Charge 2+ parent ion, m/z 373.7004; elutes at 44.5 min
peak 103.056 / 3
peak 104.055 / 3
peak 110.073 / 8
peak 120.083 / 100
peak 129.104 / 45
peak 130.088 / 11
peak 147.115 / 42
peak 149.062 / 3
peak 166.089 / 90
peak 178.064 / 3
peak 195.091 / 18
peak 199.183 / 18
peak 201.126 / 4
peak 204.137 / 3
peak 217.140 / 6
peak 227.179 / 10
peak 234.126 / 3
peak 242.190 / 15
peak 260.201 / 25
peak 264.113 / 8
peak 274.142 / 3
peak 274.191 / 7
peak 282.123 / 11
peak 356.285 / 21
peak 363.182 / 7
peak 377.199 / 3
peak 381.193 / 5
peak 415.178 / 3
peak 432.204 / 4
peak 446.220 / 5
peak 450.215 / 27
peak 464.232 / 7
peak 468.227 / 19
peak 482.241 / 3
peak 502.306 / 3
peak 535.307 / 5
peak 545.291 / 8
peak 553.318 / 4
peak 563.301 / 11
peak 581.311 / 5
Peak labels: 166.089 y1 +F; 195.091 b2 +GH; 282.123 b3 +S; 381.193 b4 +V; 468.227 b5 +S; 581.311 b6 +I; 264.113 b3-H2O; 363.182 b4-H2O; 450.215 b5-H2O; 563.301 b6-H2O; 553.318 a6; 201.126 internal-SI; 274.142 internal-SVS; 110.073 immonium H; 120.083 immonium F
Call: GHSVSIF
ID confidence: 98%
PTMs: none | Precursor mass error: +13.9 ppm | Cleavages seen: 5 of 6 | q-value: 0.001 | Source protein: 6-phosphogluconate dehydrogenase, decarboxylating (gndA, A0A1D2LDY5) | Observed mass: 745.386 Da | Residues whose order the peaks leave open: G1-H2

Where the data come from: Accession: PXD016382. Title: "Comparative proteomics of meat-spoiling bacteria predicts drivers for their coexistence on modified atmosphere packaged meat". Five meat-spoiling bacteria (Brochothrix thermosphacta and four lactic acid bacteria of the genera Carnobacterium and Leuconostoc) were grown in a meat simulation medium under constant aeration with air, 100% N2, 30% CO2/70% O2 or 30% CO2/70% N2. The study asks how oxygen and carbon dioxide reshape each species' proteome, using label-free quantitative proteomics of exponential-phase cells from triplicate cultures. Digested with trypsin. Mass spectrometer: Q Exactive HF-X. Fragmentation method: HCD.